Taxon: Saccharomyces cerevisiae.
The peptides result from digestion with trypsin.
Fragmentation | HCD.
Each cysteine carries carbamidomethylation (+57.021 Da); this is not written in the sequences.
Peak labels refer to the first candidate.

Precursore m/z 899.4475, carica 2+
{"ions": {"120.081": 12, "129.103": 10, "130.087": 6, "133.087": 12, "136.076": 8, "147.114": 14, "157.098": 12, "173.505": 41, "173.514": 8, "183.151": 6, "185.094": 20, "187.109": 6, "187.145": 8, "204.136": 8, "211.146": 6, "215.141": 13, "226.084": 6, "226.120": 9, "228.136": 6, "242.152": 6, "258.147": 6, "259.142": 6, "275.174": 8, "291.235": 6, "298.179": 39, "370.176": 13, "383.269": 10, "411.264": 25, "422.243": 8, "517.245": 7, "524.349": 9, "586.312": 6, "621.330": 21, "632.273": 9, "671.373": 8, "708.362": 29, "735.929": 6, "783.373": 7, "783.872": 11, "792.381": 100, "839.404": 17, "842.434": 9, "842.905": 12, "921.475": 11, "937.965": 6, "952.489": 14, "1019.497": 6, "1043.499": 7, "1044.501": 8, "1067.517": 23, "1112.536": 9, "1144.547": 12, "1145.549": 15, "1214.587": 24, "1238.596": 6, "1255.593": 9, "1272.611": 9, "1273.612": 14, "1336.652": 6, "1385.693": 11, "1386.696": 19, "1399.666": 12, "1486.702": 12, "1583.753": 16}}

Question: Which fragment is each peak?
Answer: y1 +K = 147.114, y5 = 621.330, y6 +S = 708.362, y7 +M = 839.404, y8 +L = 952.489, y9 +D = 1067.517, y10 +F = 1214.587, y12 +GQ = 1399.666, y13 +S = 1486.702, y14 +P = 1583.753, y14^2+ = 792.381, y15^2+ +T = 842.905, b2 +IT = 215.141, y1-18 = 129.103, y1-17 = 130.087, y2-18 = 258.147, y14-18^2+ = 783.373, y14-17^2+ = 783.872, a2 = 187.145, int. PS-28 = 157.098, int. PS = 185.094, int. PSGQ = 370.176, int. PSGQF = 517.245, int. PSGQFD = 632.273, F immonium = 120.081

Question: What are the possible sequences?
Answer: ITPSGQFDLMSPTFEK [0.99]

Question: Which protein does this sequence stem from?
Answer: ER membrane protein complex subunit 1 (EMC1, P25574), residues 712 to 727.

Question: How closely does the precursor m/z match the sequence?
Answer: Against the calculated m/z of 899.4400, the error is +8.3 ppm.